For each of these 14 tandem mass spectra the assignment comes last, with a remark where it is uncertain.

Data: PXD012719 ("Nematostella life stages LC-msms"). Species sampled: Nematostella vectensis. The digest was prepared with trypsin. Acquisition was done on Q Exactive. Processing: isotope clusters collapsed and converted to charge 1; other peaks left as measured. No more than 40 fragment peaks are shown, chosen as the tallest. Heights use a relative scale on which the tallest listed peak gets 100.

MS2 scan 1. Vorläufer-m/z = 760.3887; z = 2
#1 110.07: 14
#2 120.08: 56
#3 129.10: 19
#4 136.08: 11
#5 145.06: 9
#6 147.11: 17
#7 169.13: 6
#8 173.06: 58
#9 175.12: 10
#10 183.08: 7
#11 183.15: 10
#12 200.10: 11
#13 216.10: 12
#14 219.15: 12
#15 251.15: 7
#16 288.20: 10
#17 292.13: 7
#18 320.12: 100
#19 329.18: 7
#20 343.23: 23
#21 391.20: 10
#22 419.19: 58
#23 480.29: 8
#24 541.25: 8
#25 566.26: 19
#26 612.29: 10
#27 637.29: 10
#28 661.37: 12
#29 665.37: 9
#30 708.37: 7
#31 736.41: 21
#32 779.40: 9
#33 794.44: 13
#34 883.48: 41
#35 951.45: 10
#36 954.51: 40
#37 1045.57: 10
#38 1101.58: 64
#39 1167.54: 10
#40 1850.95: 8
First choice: [Carbamyl]-EFVFAFANAHPVK
Match confidence: 90%
Close rivals: -
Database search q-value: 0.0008
Taxon: Nematostella vectensis
Ion assignments:
#1 110.07: 14 immonium H
#2 120.08: 56 immonium F
#3 129.10: 19 y(1)-H2O
#4 136.08: 11 ?
#5 145.06: 9 a(1)
#6 147.11: 17 y(1)
#7 169.13: 6 ?
#8 173.06: 58 b(1)
#9 175.12: 10 ?
#10 183.08: 7 ?
#11 183.15: 10 ?
#12 200.10: 11 ?
#13 216.10: 12 ?
#14 219.15: 12 ?
#15 251.15: 7 ?
#16 288.20: 10 ?
#17 292.13: 7 a(2)
#18 320.12: 100 b(2)
#19 329.18: 7 ?
#20 343.23: 23 y(3)
#21 391.20: 10 a(3)
#22 419.19: 58 b(3)
#23 480.29: 8 y(4)
#24 541.25: 8 ?
#25 566.26: 19 b(4)
#26 612.29: 10 ?
#27 637.29: 10 b(5)
#28 661.37: 12 ?
#29 665.37: 9 y(6)
#30 708.37: 7 ?
#31 736.41: 21 y(7)
#32 779.40: 9 ?
#33 794.44: 13 ?
#34 883.48: 41 y(8)
#35 951.45: 10 ?
#36 954.51: 40 y(9)
#37 1045.57: 10 ?
#38 1101.58: 64 y(10)
#39 1167.54: 10 ?
#40 1850.95: 8 ?

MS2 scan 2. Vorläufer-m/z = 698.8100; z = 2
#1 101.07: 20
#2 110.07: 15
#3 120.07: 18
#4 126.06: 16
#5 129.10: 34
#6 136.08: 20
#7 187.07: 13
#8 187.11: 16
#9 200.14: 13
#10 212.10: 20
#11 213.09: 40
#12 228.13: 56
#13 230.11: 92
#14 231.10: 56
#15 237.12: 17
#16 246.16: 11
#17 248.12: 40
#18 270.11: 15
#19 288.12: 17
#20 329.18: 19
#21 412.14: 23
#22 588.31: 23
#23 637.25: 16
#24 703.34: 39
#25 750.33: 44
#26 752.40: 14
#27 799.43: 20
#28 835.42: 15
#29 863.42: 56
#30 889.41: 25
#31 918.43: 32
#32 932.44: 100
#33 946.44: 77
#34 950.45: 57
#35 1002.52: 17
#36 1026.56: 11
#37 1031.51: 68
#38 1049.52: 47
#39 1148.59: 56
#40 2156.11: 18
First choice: ADTYGWDVNEAR
Match confidence: 99%
Close rivals: -
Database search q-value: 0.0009
Ion assignments:
#1 101.07: 20 ?
#2 110.07: 15 ?
#3 120.07: 18 ?
#4 126.06: 16 ?
#5 129.10: 34 ?
#6 136.08: 20 immonium Y
#7 187.07: 13 b(2)
#8 187.11: 16 ?
#9 200.14: 13 ?
#10 212.10: 20 ?
#11 213.09: 40 ?
#12 228.13: 56 ?
#13 230.11: 92 ?
#14 231.10: 56 ?
#15 237.12: 17 ?
#16 246.16: 11 y(2)
#17 248.12: 40 ?
#18 270.11: 15 b(3)-H2O
#19 288.12: 17 b(3)
#20 329.18: 19 ?
#21 412.14: 23 ?
#22 588.31: 23 y(5)
#23 637.25: 16 ?
#24 703.34: 39 y(6)
#25 750.33: 44 ?
#26 752.40: 14 ?
#27 799.43: 20 ?
#28 835.42: 15 ?
#29 863.42: 56 ?
#30 889.41: 25 y(7)
#31 918.43: 32 ?
#32 932.44: 100 ?
#33 946.44: 77 y(8)
#34 950.45: 57 ?
#35 1002.52: 17 ?
#36 1026.56: 11 ?
#37 1031.51: 68 ?
#38 1049.52: 47 ?
#39 1148.59: 56 ?
#40 2156.11: 18 ?

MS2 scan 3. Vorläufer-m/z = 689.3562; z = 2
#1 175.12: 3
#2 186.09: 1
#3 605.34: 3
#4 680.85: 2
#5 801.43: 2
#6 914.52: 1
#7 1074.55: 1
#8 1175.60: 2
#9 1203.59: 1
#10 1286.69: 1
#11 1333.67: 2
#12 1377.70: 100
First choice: ANTC[Carbamidomethyl]LGRPSVFR
Match confidence: 90%
Close rivals: -
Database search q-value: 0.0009
Ion assignments:
#1 175.12: 3 y(1)
#2 186.09: 1 b(2)
#3 605.34: 3 y(5)
#4 680.85: 2 prec-NH3 2+
#5 801.43: 2 y(7)-NH3
#6 914.52: 1 y(8)-NH3
#7 1074.55: 1 y(9)-NH3
#8 1175.60: 2 y(10)-NH3
#9 1203.59: 1 b(11)
#10 1286.69: 1 ?
#11 1333.67: 2 ?
#12 1377.70: 100 prec

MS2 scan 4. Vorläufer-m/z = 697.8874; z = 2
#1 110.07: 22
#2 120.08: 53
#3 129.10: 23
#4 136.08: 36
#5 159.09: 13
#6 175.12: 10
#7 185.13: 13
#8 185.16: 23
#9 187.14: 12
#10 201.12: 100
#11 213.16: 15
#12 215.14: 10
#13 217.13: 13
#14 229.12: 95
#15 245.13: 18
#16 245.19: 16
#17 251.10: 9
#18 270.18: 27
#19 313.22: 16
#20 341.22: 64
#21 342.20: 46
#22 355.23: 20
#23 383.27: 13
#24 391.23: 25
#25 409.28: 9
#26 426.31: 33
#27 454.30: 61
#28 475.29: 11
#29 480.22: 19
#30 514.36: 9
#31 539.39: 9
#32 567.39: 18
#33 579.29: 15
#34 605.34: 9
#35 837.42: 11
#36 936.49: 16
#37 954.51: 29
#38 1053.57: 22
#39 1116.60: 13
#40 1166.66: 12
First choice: DILVDVQHPFIV
Match confidence: 75%
Close rivals: something unlisted, 25%
Ion assignments:
#1 110.07: 22 immonium H
#2 120.08: 53 immonium F
#3 129.10: 23 ?
#4 136.08: 36 ?
#5 159.09: 13 ?
#6 175.12: 10 ?
#7 185.13: 13 ?
#8 185.16: 23 ?
#9 187.14: 12 ?
#10 201.12: 100 a(2)
#11 213.16: 15 y(2)-H2O
#12 215.14: 10 ?
#13 217.13: 13 int. PF-CO
#14 229.12: 95 b(2)
#15 245.13: 18 int. PF
#16 245.19: 16 ?
#17 251.10: 9 ?
#18 270.18: 27 ?
#19 313.22: 16 ?
#20 341.22: 64 ?
#21 342.20: 46 b(3)
#22 355.23: 20 ?
#23 383.27: 13 ?
#24 391.23: 25 ?
#25 409.28: 9 ?
#26 426.31: 33 ?
#27 454.30: 61 ?
#28 475.29: 11 y(4)
#29 480.22: 19 int. DVQH
#30 514.36: 9 ?
#31 539.39: 9 ?
#32 567.39: 18 ?
#33 579.29: 15 ?
#34 605.34: 9 ?
#35 837.42: 11 ?
#36 936.49: 16 y(8)-H2O
#37 954.51: 29 y(8)
#38 1053.57: 22 y(9)
#39 1116.60: 13 ?
#40 1166.66: 12 y(10)

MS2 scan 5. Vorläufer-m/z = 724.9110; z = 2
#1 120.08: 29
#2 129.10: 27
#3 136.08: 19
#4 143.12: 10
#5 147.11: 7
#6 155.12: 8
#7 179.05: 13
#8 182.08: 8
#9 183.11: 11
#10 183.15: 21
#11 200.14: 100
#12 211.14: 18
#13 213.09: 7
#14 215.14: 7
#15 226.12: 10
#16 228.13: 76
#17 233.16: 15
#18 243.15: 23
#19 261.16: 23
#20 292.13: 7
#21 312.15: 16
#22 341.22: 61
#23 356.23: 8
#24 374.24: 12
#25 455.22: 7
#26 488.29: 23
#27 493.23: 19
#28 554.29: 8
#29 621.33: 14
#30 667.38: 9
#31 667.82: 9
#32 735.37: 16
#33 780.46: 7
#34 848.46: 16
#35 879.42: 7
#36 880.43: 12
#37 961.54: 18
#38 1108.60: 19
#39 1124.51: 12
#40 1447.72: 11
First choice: NILFIINKPDVY
Match confidence: 99%
Close rivals: -
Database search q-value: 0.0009
Taxon: Nematostella vectensis
Ion assignments:
#1 120.08: 29 immonium F
#2 129.10: 27 ?
#3 136.08: 19 immonium Y
#4 143.12: 10 ?
#5 147.11: 7 ?
#6 155.12: 8 ?
#7 179.05: 13 ?
#8 182.08: 8 y(1)
#9 183.11: 11 ?
#10 183.15: 21 ?
#11 200.14: 100 a(2)
#12 211.14: 18 ?
#13 213.09: 7 int. PD
#14 215.14: 7 ?
#15 226.12: 10 ?
#16 228.13: 76 b(2)
#17 233.16: 15 int. LF-CO
#18 243.15: 23 int. NK
#19 261.16: 23 int. LF
#20 292.13: 7 ?
#21 312.15: 16 int. PDV
#22 341.22: 61 b(3)
#23 356.23: 8 int. INK
#24 374.24: 12 int. ILF
#25 455.22: 7 ?
#26 488.29: 23 b(4)
#27 493.23: 19 y(4)
#28 554.29: 8 ?
#29 621.33: 14 y(5)
#30 667.38: 9 ?
#31 667.82: 9 ?
#32 735.37: 16 y(6)
#33 780.46: 7 ?
#34 848.46: 16 y(7)
#35 879.42: 7 ?
#36 880.43: 12 ?
#37 961.54: 18 y(8)
#38 1108.60: 19 y(9)
#39 1124.51: 12 ?
#40 1447.72: 11 ?

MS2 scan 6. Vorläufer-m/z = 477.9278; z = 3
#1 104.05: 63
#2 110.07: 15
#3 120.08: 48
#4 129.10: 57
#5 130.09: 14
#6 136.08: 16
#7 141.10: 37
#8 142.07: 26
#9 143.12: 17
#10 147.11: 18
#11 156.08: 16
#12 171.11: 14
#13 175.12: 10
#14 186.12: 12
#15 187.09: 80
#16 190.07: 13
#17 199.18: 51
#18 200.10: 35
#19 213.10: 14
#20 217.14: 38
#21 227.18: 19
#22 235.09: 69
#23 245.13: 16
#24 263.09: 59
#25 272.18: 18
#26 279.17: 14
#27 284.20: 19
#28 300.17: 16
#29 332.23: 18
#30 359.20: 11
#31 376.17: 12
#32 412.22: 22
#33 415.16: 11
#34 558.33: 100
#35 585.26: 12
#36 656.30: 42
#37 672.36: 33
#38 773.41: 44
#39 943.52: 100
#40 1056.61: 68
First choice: MMILGLTNPEGKK
Match confidence: 99%
Close rivals: -
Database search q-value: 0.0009
Taxon: Nematostella vectensis
Ion assignments:
#1 104.05: 63 immonium M
#2 110.07: 15 ?
#3 120.08: 48 ?
#4 129.10: 57 y(1)-H2O
#5 130.09: 14 y(1)-NH3
#6 136.08: 16 ?
#7 141.10: 37 ?
#8 142.07: 26 ?
#9 143.12: 17 int. LG-CO
#10 147.11: 18 y(1)
#11 156.08: 16 ?
#12 171.11: 14 int. LG
#13 175.12: 10 ?
#14 186.12: 12 int. GK
#15 187.09: 80 ?
#16 190.07: 13 ?
#17 199.18: 51 int. IL-CO
#18 200.10: 35 ?
#19 213.10: 14 ?
#20 217.14: 38 int. MI-CO
#21 227.18: 19 int. IL
#22 235.09: 69 a(2)
#23 245.13: 16 int. MI
#24 263.09: 59 b(2)
#25 272.18: 18 ?
#26 279.17: 14 ?
#27 284.20: 19 int. ILG
#28 300.17: 16 ?
#29 332.23: 18 y(3)
#30 359.20: 11 ?
#31 376.17: 12 b(3)
#32 412.22: 22 int. PEGK
#33 415.16: 11 ?
#34 558.33: 100 y(5)
#35 585.26: 12 ?
#36 656.30: 42 ?
#37 672.36: 33 y(6)
#38 773.41: 44 y(7)
#39 943.52: 100 y(9)
#40 1056.61: 68 y(10)

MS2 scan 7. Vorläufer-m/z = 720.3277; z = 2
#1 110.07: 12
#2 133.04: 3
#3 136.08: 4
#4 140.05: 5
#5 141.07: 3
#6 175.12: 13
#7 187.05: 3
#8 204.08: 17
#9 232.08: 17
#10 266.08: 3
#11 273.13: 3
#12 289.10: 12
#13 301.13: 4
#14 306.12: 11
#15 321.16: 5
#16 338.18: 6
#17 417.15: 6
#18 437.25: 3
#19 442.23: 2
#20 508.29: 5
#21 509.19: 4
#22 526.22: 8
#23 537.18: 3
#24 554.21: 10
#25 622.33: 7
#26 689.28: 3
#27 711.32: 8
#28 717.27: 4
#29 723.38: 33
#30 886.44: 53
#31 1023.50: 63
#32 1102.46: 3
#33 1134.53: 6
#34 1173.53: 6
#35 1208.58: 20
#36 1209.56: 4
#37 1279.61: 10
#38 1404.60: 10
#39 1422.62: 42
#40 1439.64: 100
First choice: C[Carbamidomethyl]AGQHYTNAVYR
Match confidence: 99%
Close rivals: -
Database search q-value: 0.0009
Taxon: Nematostella vectensis
Ion assignments:
#1 110.07: 12 immonium H
#2 133.04: 3 a(1)
#3 136.08: 4 immonium Y
#4 140.05: 5 ?
#5 141.07: 3 ?
#6 175.12: 13 y(1)
#7 187.05: 3 ?
#8 204.08: 17 a(2)
#9 232.08: 17 b(2)
#10 266.08: 3 ?
#11 273.13: 3 int. HY-CO
#12 289.10: 12 b(3)
#13 301.13: 4 int. HY
#14 306.12: 11 ?
#15 321.16: 5 y(2)-NH3
#16 338.18: 6 y(2)
#17 417.15: 6 b(4)
#18 437.25: 3 y(3)
#19 442.23: 2 ?
#20 508.29: 5 y(4)
#21 509.19: 4 ?
#22 526.22: 8 a(5)
#23 537.18: 3 b(5)-NH3
#24 554.21: 10 b(5)
#25 622.33: 7 y(5)
#26 689.28: 3 a(6)
#27 711.32: 8 prec-H2O 2+
#28 717.27: 4 b(6)
#29 723.38: 33 y(6)
#30 886.44: 53 y(7)
#31 1023.50: 63 y(8)
#32 1102.46: 3 b(10)
#33 1134.53: 6 y(9)-NH3
#34 1173.53: 6 ?
#35 1208.58: 20 y(10)
#36 1209.56: 4 ?
#37 1279.61: 10 y(11)
#38 1404.60: 10 ?
#39 1422.62: 42 ?
#40 1439.64: 100 prec

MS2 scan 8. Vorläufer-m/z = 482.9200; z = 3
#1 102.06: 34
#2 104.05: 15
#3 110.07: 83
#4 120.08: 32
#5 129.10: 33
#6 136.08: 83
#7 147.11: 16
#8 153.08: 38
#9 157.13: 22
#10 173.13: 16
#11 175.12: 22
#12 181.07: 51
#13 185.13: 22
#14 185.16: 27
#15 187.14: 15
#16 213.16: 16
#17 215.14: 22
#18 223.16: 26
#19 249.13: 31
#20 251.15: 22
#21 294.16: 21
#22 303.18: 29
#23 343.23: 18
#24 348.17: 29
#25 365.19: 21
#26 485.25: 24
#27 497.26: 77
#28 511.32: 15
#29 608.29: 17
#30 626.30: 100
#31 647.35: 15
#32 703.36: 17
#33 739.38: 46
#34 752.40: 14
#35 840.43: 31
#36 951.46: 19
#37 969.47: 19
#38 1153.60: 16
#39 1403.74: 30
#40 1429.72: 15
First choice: [Carbamyl]-HIALETLEGHQR
Match confidence: 90%
Close rivals: -
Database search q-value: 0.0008
Taxon: Nematostella vectensis
Ion assignments:
#1 102.06: 34 immonium E
#2 104.05: 15 ?
#3 110.07: 83 immonium H
#4 120.08: 32 ?
#5 129.10: 33 ?
#6 136.08: 83 ?
#7 147.11: 16 ?
#8 153.08: 38 a(1)
#9 157.13: 22 int. IA-CO
#10 173.13: 16 ?
#11 175.12: 22 y(1)
#12 181.07: 51 b(1)
#13 185.13: 22 int. IA
#14 185.16: 27 ?
#15 187.14: 15 int. TL-CO
#16 213.16: 16 ?
#17 215.14: 22 int. TL
#18 223.16: 26 ?
#19 249.13: 31 y(4) 2+
#20 251.15: 22 ?
#21 294.16: 21 b(2)
#22 303.18: 29 y(2)
#23 343.23: 18 ?
#24 348.17: 29 ?
#25 365.19: 21 b(3)
#26 485.25: 24 ?
#27 497.26: 77 y(4)
#28 511.32: 15 ?
#29 608.29: 17 y(5)-H2O
#30 626.30: 100 y(5)
#31 647.35: 15 ?
#32 703.36: 17 ?
#33 739.38: 46 y(6)
#34 752.40: 14 ?
#35 840.43: 31 y(7)
#36 951.46: 19 y(8)-H2O
#37 969.47: 19 y(8)
#38 1153.60: 16 y(10)
#39 1403.74: 30 ?
#40 1429.72: 15 ?

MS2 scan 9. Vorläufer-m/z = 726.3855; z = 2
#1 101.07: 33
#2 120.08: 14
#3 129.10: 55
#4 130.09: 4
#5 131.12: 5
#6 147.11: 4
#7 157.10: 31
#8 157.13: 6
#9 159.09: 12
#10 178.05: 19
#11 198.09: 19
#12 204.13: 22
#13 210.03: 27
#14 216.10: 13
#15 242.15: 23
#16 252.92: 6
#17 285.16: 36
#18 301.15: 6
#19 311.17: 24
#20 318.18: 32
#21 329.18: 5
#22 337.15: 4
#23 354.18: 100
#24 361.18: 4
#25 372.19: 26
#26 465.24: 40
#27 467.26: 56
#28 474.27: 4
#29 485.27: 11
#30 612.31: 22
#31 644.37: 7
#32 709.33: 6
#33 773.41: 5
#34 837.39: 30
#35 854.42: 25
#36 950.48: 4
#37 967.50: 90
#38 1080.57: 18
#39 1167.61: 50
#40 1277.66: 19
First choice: [Carbamyl]-IQSLLQNFFNGK
Match confidence: 90%
Close rivals: -
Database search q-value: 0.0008
Taxon: Nematostella vectensis
Ion assignments:
#1 101.07: 33 immonium Q
#2 120.08: 14 immonium F
#3 129.10: 55 a(1)
#4 130.09: 4 y(1)-NH3
#5 131.12: 5 ?
#6 147.11: 4 y(1)
#7 157.10: 31 b(1)
#8 157.13: 6 ?
#9 159.09: 12 ?
#10 178.05: 19 ?
#11 198.09: 19 int. QS-H2O
#12 204.13: 22 y(2)
#13 210.03: 27 ?
#14 216.10: 13 int. QS
#15 242.15: 23 int. LQ
#16 252.92: 6 ?
#17 285.16: 36 b(2)
#18 301.15: 6 y(3)-NH3
#19 311.17: 24 int. QSL-H2O
#20 318.18: 32 y(3)
#21 329.18: 5 int. QSL
#22 337.15: 4 ?
#23 354.18: 100 b(3)-H2O
#24 361.18: 4 ?
#25 372.19: 26 b(3)
#26 465.24: 40 y(4)
#27 467.26: 56 b(4)-H2O
#28 474.27: 4 ?
#29 485.27: 11 b(4)
#30 612.31: 22 y(5)
#31 644.37: 7 ?
#32 709.33: 6 y(6)-NH3
#33 773.41: 5 ?
#34 837.39: 30 y(7)-NH3
#35 854.42: 25 y(7)
#36 950.48: 4 y(8)-NH3
#37 967.50: 90 y(8)
#38 1080.57: 18 y(9)
#39 1167.61: 50 y(10)
#40 1277.66: 19 y(11)-H2O

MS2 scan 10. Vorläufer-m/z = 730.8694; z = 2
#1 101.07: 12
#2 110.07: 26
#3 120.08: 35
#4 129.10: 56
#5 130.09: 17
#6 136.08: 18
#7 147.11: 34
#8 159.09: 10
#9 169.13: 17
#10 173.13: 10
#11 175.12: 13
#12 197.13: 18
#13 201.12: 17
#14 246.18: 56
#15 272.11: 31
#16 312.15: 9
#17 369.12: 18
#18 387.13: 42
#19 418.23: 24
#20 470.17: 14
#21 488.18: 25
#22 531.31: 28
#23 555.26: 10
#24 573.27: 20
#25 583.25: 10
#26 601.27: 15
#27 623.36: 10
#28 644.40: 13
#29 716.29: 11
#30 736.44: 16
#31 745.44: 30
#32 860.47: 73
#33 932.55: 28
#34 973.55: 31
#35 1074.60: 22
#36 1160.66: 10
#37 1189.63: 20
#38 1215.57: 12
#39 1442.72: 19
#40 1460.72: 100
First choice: C[Pyro-carbamidomethyl]KDTIDTILGDVK
Match confidence: 75%
Close rivals: something unlisted, 25%
Ion assignments:
#1 101.07: 12 ?
#2 110.07: 26 ?
#3 120.08: 35 ?
#4 129.10: 56 y(1)-H2O
#5 130.09: 17 y(1)-NH3
#6 136.08: 18 ?
#7 147.11: 34 y(1)
#8 159.09: 10 ?
#9 169.13: 17 ?
#10 173.13: 10 ?
#11 175.12: 13 ?
#12 197.13: 18 ?
#13 201.12: 17 ?
#14 246.18: 56 y(2)
#15 272.11: 31 b(2)
#16 312.15: 9 ?
#17 369.12: 18 b(3)-H2O
#18 387.13: 42 b(3)
#19 418.23: 24 y(4)
#20 470.17: 14 b(4)-H2O
#21 488.18: 25 b(4)
#22 531.31: 28 y(5)
#23 555.26: 10 ?
#24 573.27: 20 a(5)
#25 583.25: 10 b(5)-H2O
#26 601.27: 15 b(5)
#27 623.36: 10 ?
#28 644.40: 13 y(6)
#29 716.29: 11 b(6)
#30 736.44: 16 ?
#31 745.44: 30 y(7)
#32 860.47: 73 y(8)
#33 932.55: 28 ?
#34 973.55: 31 y(9)
#35 1074.60: 22 y(10)
#36 1160.66: 10 ?
#37 1189.63: 20 y(11)
#38 1215.57: 12 b(11)
#39 1442.72: 19 ?
#40 1460.72: 100 prec

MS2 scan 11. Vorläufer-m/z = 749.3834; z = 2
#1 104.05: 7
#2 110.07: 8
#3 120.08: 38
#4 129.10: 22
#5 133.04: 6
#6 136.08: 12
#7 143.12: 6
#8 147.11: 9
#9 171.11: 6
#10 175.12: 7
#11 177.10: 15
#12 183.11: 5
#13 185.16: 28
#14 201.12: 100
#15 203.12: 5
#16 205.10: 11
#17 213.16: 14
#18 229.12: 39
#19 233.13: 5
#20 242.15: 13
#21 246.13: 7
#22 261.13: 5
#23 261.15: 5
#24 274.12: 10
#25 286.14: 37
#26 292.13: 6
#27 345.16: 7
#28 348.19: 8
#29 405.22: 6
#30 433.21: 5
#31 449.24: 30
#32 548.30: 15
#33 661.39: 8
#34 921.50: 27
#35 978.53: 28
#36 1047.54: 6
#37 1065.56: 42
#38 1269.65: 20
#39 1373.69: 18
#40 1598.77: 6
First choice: DIGFSGPYLVTSNK
Match confidence: 75%
Close rivals: something unlisted, 25%
Ion assignments:
#1 104.05: 7 ?
#2 110.07: 8 ?
#3 120.08: 38 immonium F
#4 129.10: 22 y(1)-H2O
#5 133.04: 6 ?
#6 136.08: 12 immonium Y
#7 143.12: 6 int. IG-CO
#8 147.11: 9 y(1)
#9 171.11: 6 int. IG
#10 175.12: 7 ?
#11 177.10: 15 int. GF-CO
#12 183.11: 5 ?
#13 185.16: 28 int. LV-CO
#14 201.12: 100 a(2)
#15 203.12: 5 ?
#16 205.10: 11 int. GF
#17 213.16: 14 int. LV
#18 229.12: 39 b(2)
#19 233.13: 5 int. PY-CO
#20 242.15: 13 ?
#21 246.13: 7 ?
#22 261.13: 5 int. PY
#23 261.15: 5 y(2)
#24 274.12: 10 ?
#25 286.14: 37 b(3)
#26 292.13: 6 int. GFS
#27 345.16: 7 ?
#28 348.19: 8 y(3)
#29 405.22: 6 ?
#30 433.21: 5 b(4)
#31 449.24: 30 y(4)
#32 548.30: 15 y(5)
#33 661.39: 8 y(6)
#34 921.50: 27 y(8)
#35 978.53: 28 y(9)
#36 1047.54: 6 ?
#37 1065.56: 42 y(10)
#38 1269.65: 20 y(12)
#39 1373.69: 18 ?
#40 1598.77: 6 ?

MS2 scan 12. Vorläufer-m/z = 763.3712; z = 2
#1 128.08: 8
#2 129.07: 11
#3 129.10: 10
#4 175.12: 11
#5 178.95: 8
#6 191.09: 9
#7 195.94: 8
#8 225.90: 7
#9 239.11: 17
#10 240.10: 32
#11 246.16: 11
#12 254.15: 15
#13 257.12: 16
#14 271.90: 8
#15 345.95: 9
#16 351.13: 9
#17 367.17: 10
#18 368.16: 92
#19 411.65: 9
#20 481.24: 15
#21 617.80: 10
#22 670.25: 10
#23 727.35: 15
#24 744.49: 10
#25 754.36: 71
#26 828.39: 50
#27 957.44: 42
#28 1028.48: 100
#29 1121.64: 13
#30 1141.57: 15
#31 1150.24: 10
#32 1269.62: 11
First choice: QQQLAETEQSHAR
Match confidence: 99%
Close rivals: -
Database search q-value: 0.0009
Taxon: Nematostella vectensis
Ion assignments:
#1 128.08: 8 ?
#2 129.07: 11 ?
#3 129.10: 10 ?
#4 175.12: 11 y(1)
#5 178.95: 8 ?
#6 191.09: 9 ?
#7 195.94: 8 ?
#8 225.90: 7 ?
#9 239.11: 17 b(2)-H2O
#10 240.10: 32 b(2)-NH3
#11 246.16: 11 y(2)
#12 254.15: 15 ?
#13 257.12: 16 b(2)
#14 271.90: 8 ?
#15 345.95: 9 ?
#16 351.13: 9 ?
#17 367.17: 10 b(3)-H2O
#18 368.16: 92 b(3)-NH3
#19 411.65: 9 ?
#20 481.24: 15 b(4)-NH3
#21 617.80: 10 ?
#22 670.25: 10 ?
#23 727.35: 15 y(6)
#24 744.49: 10 ?
#25 754.36: 71 prec-H2O 2+
#26 828.39: 50 y(7)
#27 957.44: 42 y(8)
#28 1028.48: 100 y(9)
#29 1121.64: 13 ?
#30 1141.57: 15 y(10)
#31 1150.24: 10 ?
#32 1269.62: 11 y(11)

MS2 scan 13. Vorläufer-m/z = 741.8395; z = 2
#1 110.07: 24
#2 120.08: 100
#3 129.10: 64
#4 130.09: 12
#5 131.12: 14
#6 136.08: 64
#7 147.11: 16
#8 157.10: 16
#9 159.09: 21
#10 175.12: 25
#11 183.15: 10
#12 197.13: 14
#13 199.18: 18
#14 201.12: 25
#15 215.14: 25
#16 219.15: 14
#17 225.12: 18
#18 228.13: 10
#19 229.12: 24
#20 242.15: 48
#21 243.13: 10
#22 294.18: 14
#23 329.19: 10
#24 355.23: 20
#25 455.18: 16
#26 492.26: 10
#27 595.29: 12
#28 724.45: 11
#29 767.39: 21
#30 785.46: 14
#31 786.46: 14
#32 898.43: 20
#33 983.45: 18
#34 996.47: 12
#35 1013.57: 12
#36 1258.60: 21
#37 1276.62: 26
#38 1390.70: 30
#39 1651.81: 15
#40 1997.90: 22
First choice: VGDDIAWMWFDK
Match confidence: 80%
Close rivals: something unlisted, 20%
Ion assignments:
#1 110.07: 24 ?
#2 120.08: 100 immonium F
#3 129.10: 64 a(2)
#4 130.09: 12 y(1)-NH3
#5 131.12: 14 ?
#6 136.08: 64 ?
#7 147.11: 16 y(1)
#8 157.10: 16 b(2)
#9 159.09: 21 immonium W
#10 175.12: 25 ?
#11 183.15: 10 ?
#12 197.13: 14 ?
#13 199.18: 18 ?
#14 201.12: 25 ?
#15 215.14: 25 ?
#16 219.15: 14 ?
#17 225.12: 18 ?
#18 228.13: 10 ?
#19 229.12: 24 ?
#20 242.15: 48 ?
#21 243.13: 10 ?
#22 294.18: 14 ?
#23 329.19: 10 ?
#24 355.23: 20 ?
#25 455.18: 16 ?
#26 492.26: 10 ?
#27 595.29: 12 y(4)
#28 724.45: 11 ?
#29 767.39: 21 ?
#30 785.46: 14 ?
#31 786.46: 14 ?
#32 898.43: 20 ?
#33 983.45: 18 y(7)
#34 996.47: 12 ?
#35 1013.57: 12 ?
#36 1258.60: 21 ?
#37 1276.62: 26 ?
#38 1390.70: 30 ?
#39 1651.81: 15 ?
#40 1997.90: 22 ?

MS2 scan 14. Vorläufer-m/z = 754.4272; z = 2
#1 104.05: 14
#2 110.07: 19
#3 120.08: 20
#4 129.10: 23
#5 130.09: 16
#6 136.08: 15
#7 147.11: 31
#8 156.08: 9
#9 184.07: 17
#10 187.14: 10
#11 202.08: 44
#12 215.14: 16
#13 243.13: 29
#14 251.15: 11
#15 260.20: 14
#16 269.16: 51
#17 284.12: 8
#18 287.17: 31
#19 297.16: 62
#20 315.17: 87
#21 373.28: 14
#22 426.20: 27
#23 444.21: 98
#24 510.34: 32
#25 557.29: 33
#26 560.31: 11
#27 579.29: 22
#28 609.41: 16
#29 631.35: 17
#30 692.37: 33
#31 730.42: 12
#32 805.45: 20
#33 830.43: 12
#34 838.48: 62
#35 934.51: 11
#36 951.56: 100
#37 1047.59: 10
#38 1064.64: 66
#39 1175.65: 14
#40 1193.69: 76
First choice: [Carbamyl]-GTIEIINDVHLIK
Match confidence: 85%
Close rivals: something unlisted, 15%
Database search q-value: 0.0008
Taxon: Nematostella vectensis
Ion assignments:
#1 104.05: 14 ?
#2 110.07: 19 immonium H
#3 120.08: 20 ?
#4 129.10: 23 y(1)-H2O
#5 130.09: 16 y(1)-NH3
#6 136.08: 15 ?
#7 147.11: 31 y(1)
#8 156.08: 9 ?
#9 184.07: 17 b(2)-H2O
#10 187.14: 10 int. TI-CO
#11 202.08: 44 b(2)
#12 215.14: 16 int. TI
#13 243.13: 29 int. IE
#14 251.15: 11 int. HL
#15 260.20: 14 y(2)
#16 269.16: 51 ?
#17 284.12: 8 ?
#18 287.17: 31 a(3)
#19 297.16: 62 b(3)-H2O
#20 315.17: 87 b(3)
#21 373.28: 14 y(3)
#22 426.20: 27 b(4)-H2O
#23 444.21: 98 b(4)
#24 510.34: 32 y(4)
#25 557.29: 33 b(5)
#26 560.31: 11 ?
#27 579.29: 22 ?
#28 609.41: 16 y(5)
#29 631.35: 17 ?
#30 692.37: 33 ?
#31 730.42: 12 ?
#32 805.45: 20 ?
#33 830.43: 12 ?
#34 838.48: 62 y(7)
#35 934.51: 11 ?
#36 951.56: 100 y(8)
#37 1047.59: 10 ?
#38 1064.64: 66 y(9)
#39 1175.65: 14 ?
#40 1193.69: 76 y(10)